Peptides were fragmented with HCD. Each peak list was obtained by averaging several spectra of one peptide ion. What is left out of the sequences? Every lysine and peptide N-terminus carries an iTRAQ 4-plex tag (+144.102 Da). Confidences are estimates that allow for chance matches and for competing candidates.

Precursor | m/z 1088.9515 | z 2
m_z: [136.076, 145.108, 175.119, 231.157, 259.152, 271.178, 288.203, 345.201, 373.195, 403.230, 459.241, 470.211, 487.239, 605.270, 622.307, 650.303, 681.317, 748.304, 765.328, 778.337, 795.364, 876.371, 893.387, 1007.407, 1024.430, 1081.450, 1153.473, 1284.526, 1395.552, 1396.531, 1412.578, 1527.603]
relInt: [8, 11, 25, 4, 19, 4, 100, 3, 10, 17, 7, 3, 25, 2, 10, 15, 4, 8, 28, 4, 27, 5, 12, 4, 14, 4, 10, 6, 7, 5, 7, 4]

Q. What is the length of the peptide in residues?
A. 16 residues.

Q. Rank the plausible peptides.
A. NNNYDQMENDNYDDIR
Posterior probability: 99%
Alternative assignments: nothing close

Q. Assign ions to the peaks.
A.
m/z 175.119: y1 +R
m/z 288.203: y2 +I
m/z 403.230: y3 +D
m/z 681.317: y5 +YD
m/z 795.364: y6 +N
m/z 1284.526: y10
m/z 1412.578: y11 +Q
m/z 1527.603: y12 +D
m/z 259.152: b1 +N
m/z 373.195: b2 +N
m/z 487.239: b3 +N
m/z 650.303: b4 +Y
m/z 765.328: b5 +D
m/z 893.387: b6 +Q
m/z 1024.430: b7 +M
m/z 1153.473: b8 +E
m/z 271.178: y2-NH3
m/z 778.337: y6-NH3
m/z 1395.552: y11-NH3
m/z 470.211: b3-NH3
m/z 748.304: b5-NH3
m/z 1007.407: b7-NH3
m/z 231.157: a1
m/z 345.201: a2
m/z 459.241: a3
m/z 622.307: a4
m/z 136.076: imm(Y)
m/z 145.108: intact tag

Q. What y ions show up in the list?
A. y1, y2, y3, y5, y6, y10, y11 and y12.

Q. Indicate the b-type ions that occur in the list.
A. b1, b2, b3, b4, b5, b6, b7 and b8.

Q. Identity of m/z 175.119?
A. m/z 175.119 = y1; the last residue (R), charge 1+.